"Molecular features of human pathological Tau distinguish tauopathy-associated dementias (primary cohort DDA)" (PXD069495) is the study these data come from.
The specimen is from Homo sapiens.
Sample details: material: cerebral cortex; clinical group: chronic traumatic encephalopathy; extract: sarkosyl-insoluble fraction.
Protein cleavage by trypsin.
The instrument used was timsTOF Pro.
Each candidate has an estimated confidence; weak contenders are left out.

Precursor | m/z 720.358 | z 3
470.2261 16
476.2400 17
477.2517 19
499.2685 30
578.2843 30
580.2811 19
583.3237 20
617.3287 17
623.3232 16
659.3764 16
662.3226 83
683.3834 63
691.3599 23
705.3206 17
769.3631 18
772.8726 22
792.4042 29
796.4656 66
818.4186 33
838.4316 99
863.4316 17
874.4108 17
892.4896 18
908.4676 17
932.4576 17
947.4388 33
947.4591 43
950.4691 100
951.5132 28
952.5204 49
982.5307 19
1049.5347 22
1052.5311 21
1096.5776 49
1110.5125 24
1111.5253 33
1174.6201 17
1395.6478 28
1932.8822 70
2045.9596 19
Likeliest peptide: ILGEGFFGEVYEGVYTNHK (confident, 99%)
Formula: C101H143N23O30
Share of listed intensity explained: 40%
Cleavages seen: 10 of 18
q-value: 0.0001
Source protein: Protein-tyrosine kinase 2-beta (PTK2B, Q14289)
Position in protein: 430-448
Protein's organism: Homo sapiens
Observed mass: 2158.052 Da
Order not shown by the fragments: G3-F6, G8-E9, G13-V14, T16-K19
Ion assignments: 499.27 (y4) | 617.33 (b6) | 662.32 (y5) | 818.42 (y7) | 932.46 (b9-H2O) | 947.46 (y8) | 950.47 (b9) | 1049.53 (b10) | 1110.51 (y9) | 1111.53 (y9 iso1) | 1395.65 (y12) | 1932.88 (y17) | 2045.96 (y18)